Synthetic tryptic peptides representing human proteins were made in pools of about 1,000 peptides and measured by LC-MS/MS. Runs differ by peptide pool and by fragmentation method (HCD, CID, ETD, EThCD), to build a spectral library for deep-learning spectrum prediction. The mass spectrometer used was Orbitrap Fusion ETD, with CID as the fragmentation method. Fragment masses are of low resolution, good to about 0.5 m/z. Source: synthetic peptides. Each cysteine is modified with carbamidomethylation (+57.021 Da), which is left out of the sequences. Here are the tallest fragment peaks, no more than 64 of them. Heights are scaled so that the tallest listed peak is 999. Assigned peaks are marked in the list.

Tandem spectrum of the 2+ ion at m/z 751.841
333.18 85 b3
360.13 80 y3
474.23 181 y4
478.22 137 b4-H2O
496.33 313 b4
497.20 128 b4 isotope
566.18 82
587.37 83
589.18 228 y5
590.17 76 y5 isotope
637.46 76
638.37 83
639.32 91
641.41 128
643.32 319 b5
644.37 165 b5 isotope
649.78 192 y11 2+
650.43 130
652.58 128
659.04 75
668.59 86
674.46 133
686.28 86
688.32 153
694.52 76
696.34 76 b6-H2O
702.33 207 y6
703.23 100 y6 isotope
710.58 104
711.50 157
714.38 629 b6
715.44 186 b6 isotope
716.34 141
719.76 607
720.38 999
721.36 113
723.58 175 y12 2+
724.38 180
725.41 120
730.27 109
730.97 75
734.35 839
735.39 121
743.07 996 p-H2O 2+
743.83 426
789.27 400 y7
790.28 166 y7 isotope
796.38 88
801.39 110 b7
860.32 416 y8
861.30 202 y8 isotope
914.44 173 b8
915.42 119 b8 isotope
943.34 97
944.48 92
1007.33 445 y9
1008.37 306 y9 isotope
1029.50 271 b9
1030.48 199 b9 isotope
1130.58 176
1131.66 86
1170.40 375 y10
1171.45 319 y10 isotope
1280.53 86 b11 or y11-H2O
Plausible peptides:
1. GFKYFASLDNHM(ox)G, probability 0.99
PTMs: oxidation on M12; Elemental formula: C68H95N17O20S; Explained intensity: 57%; Bonds covered: 10 of 12; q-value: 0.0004; Measured neutral mass: 1501.667 Da; Termini: one end was not made by the enzyme; Order not shown by the fragments: H11-G13